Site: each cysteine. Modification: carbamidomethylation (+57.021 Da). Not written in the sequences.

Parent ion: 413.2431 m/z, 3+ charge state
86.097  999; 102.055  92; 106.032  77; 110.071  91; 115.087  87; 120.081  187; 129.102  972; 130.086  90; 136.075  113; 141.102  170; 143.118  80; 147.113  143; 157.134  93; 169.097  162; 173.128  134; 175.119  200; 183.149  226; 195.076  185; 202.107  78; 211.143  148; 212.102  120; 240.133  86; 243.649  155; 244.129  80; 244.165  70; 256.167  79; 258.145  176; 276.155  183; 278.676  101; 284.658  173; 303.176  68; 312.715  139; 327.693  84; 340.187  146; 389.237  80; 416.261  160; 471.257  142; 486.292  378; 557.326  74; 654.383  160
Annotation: 147.11 y_1 +K; 244.17 y_2 +P; 486.29 y_4 +EI; 243.65 y_4^2+; 129.10 y_1-H2O; 130.09 y_1-NH3; 143.12 a_2; 258.15 a_3; 340.19 internal-EIP; 86.10 immonium L/I; 102.06 immonium E
First choice: IGDLKPAGEIPK
P(correct): 65%
Other candidates: PIGPEQVKLEK (confidence 20%)
The fragments do not clearly separate these candidates.

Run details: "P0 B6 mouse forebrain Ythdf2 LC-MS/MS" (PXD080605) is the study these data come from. The sample was prepared from Mus musculus. The study identifies proteins that interact with the m6A reader Ythdf2 in newborn (P0) mouse forebrain, and asks how m6A loss changes these interactions. Forebrain lysates from Mettl14 Nestin-Cre conditional knockout and wild-type mice were immunoprecipitated with an anti-Ythdf2 antibody or with control IgG, and the bound proteins were analysed by LC-MS/MS. Recorded for this sample: strain: C57BL/6; material: forebrain; time: postnatal day 0; genotype: wild type; treatment: Ythdf2 antibody pull-down; extract: co-immunoprecipitation, in-gel digest. Protease used: trypsin. Which instrument and fragmentation? Q Exactive Plus and HCD.